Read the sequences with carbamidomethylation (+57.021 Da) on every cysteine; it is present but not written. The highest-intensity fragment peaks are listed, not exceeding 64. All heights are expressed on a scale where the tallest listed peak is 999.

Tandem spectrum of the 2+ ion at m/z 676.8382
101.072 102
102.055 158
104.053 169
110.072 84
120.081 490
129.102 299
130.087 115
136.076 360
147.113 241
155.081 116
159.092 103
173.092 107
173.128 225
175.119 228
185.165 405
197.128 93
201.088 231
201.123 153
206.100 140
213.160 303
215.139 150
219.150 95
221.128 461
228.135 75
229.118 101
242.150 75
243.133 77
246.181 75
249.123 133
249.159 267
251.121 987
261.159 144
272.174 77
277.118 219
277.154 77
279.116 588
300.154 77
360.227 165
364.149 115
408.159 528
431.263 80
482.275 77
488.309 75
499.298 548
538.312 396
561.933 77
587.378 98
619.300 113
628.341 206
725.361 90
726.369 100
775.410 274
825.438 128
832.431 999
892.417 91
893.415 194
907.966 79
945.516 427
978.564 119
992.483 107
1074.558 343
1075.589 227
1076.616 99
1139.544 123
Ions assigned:
175.119	y1
499.298	y4
628.341	y5
775.410	y6
832.431	y7
945.516	y8
1074.558	y9
279.116	b2
408.159	b3
482.275	y4-17
251.121	a2
215.139	int. EL-28
228.135	int. QV
243.133	int. EL
249.123	int. FE-28
277.118	int. FE
300.154	int. ELG
101.072	immonium Q
102.055	immonium E
104.053	immonium M
120.081	immonium F
Matches:
  MFELGFEPQVR (confident, 99%)
Modified residues: none
Molecular formula: C62H93N15O17S
Mass error: +1.8 ppm
Cleavages seen: 7 of 10
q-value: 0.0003
Source protein: RNA helicase (PSYICH_LOCUS7505, A0A9P0CSN3)
Residues: 391-401
Order taken from the database: M1-F2, P8-V10

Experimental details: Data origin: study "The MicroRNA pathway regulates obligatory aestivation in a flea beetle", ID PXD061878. Sample source (organism): Psylliodes chrysocephalus. Conditions of this sample: material: whole body, adult females (pool of 4). Cleaved with trypsin. Fragmentation was carried out by HCD, with Q Exactive as the instrument.